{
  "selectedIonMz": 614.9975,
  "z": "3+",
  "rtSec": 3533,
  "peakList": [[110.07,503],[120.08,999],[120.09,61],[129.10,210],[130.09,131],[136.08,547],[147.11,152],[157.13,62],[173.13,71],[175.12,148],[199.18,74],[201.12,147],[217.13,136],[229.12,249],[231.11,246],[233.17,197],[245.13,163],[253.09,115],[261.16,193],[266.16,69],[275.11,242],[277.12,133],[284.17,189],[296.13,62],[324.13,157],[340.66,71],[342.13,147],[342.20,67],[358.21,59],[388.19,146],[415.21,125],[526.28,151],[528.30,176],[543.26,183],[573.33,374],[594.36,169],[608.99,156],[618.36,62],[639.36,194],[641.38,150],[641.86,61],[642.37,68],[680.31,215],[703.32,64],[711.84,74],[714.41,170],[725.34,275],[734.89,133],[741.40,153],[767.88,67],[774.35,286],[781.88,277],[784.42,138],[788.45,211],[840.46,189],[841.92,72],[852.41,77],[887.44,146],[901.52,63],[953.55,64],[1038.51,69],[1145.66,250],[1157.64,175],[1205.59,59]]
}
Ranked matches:
1. QFVADHPFLFLIMHK (99%)
Modifications: none
Theoretical neutral mass: 1841.9651 Da
Share of listed intensity explained: 52%
Bonds covered: 10 of 14
Organism: Homo sapiens
Precursor neutral mass: 1841.971 Da
Residues whose order the peaks leave open: Q1-F2, A4-D5, P7-L9
Marked peaks:
ion	m/z
immonium H	110.07
immonium F	120.08
y1-H2O	129.10
y1-NH3	130.09
y1	147.11
int. PF-CO	217.13
int. FL-CO	233.17
int. PF	245.13
int. DH	253.09
int. FL	261.16
y2-H2O	266.16
y2	284.17
int. ADH	324.13
b6-H2O++	340.66
int. PFL	358.21
y3	415.21
y4	528.30
b5-H2O	543.26
y9++	573.33
prec-H2O+++	608.99
int. PFLFL	618.36
y5	641.38
y10++	641.86
b6-H2O	680.31
y12++	734.89
y13++	784.42
y6	788.45
b9-NH3	1038.51
y9	1145.66

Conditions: The material is from Homo sapiens. The technique used to fragment the peptides was HCD.